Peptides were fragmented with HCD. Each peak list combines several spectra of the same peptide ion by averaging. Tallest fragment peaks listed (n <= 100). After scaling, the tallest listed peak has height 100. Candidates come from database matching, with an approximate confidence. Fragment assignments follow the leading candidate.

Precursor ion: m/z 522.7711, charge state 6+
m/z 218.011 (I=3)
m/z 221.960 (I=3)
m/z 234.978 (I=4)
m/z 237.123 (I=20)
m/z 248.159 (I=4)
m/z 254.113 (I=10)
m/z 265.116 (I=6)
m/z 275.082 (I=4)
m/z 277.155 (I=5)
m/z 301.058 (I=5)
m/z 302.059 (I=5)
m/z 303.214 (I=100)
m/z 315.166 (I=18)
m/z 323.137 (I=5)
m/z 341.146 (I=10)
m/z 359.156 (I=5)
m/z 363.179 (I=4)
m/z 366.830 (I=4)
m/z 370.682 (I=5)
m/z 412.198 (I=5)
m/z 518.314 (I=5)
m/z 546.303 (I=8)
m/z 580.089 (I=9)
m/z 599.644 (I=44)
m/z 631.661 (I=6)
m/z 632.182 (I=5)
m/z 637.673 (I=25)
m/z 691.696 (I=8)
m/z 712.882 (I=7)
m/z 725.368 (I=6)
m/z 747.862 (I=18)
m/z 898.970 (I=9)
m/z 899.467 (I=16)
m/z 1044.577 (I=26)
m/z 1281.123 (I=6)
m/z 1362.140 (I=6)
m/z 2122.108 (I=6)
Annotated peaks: 303.214 = y2 +KR; 1044.577 = y9; 546.303 = y14+++; 898.970 = y15++ +C(cam); 599.644 = y15+++; 691.696 = y17+++ +YI; 725.368 = y18+++ +T; 237.123 = int. TY-CO; 265.116 = int. TY; 275.082 = int. C(cam)N; 277.155 = int. YI; 359.156 = int. PSSS; 899.467 = y15++ isotope
Leading candidate: TVPSSSLGTQTYIC(cam)NVNHKPSNTKVDKR
Match probability: 0.60
Could also be: another sequence or form (0.40)